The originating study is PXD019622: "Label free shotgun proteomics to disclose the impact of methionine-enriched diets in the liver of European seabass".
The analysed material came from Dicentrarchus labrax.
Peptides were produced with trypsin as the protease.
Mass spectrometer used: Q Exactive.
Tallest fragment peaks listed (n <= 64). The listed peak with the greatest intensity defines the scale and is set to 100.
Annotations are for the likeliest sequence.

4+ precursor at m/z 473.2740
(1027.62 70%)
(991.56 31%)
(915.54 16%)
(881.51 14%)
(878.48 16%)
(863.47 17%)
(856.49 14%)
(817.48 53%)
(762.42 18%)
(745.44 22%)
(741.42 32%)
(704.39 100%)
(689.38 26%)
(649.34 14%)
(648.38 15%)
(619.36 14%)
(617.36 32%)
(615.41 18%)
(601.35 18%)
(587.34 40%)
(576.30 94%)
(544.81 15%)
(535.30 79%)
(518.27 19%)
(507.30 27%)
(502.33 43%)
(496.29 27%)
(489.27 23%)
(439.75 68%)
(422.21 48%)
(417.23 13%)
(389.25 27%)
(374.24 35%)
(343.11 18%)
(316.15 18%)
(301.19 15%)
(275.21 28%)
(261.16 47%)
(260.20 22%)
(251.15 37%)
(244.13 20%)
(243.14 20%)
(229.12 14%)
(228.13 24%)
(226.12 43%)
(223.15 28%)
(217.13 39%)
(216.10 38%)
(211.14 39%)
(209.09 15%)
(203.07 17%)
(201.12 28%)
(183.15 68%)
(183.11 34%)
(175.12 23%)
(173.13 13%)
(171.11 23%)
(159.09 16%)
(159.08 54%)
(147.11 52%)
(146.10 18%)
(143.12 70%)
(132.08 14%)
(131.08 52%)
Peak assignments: 147.11 -> y1, 261.16 -> y2, 131.08 -> y2 2+, 374.24 -> y3, 489.27 -> y4, 576.30 -> y5, 689.38 -> y6, 741.42 -> b8, 878.48 -> b9, 439.75 -> b9 2+, 991.56 -> b10, 496.29 -> b10 2+, 544.81 -> b11 2+, 601.35 -> b12 2+, 243.14 -> y2-H2O, 244.13 -> y2-NH3, 216.10 -> TGG internal, 228.13 -> GGL internal, 316.15 -> LSD internal, 422.21 -> GNIH internal
Hits:
1) KTGGLGNIHIPLLSDLNK (prob. 99%)
Formula: C84H144N24O25
Error: -3.5 ppm
Explained intensity: 34%
Bond coverage: 10 of 17
Neutral mass: 1889.067 Da
Order not shown by the fragments: K1-I8